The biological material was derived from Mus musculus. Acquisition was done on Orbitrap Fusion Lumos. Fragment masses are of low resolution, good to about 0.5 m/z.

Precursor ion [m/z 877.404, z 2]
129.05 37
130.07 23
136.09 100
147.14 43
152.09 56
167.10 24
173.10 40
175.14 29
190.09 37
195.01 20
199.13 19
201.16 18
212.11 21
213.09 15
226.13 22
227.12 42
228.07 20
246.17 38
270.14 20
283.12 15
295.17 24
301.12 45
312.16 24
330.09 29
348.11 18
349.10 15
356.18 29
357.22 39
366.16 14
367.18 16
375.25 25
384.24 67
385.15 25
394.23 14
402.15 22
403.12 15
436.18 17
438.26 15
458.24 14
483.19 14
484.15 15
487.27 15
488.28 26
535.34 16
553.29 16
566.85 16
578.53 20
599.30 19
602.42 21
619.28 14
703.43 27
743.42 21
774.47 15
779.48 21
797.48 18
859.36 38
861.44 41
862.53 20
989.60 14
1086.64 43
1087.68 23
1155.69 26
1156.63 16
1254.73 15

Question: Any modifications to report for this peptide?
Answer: Yes. To be listed: phosphorylation on S6.

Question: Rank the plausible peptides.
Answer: DGQTVS[Phospho]PQSATNLEVK - confident

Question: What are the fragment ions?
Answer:
129.05 → y(1)-H2O
147.14 → y(1)
173.10 → b(2)
246.17 → y(2)
283.12 → b(3)-H2O
301.12 → b(3)
357.22 → y(3)-H2O
375.25 → y(3)
384.24 → b(4)-H2O
402.15 → b(4)
483.19 → b(5)-H2O
484.15 → b(5)-NH3
488.28 → y(4)
578.53 → y(11)-H3PO4++
602.42 → y(5)
703.43 → y(6)
774.47 → y(7)
861.44 → y(8)
862.53 → y(8) isotope
989.60 → y(9)
1086.64 → y(10)
1087.68 → y(10) isotope
1155.69 → y(11)-H3PO4
1156.63 → y(11)-H3PO4 isotope
1254.73 → y(12)-H3PO4

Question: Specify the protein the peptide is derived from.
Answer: Electroneutral sodium bicarbonate exchanger 1 (Slc4a8, Q8JZR6), residues 254 to 269.

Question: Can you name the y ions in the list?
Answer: y1, y2, y3, y4, y5, y6, y7, y8, y9 and y10.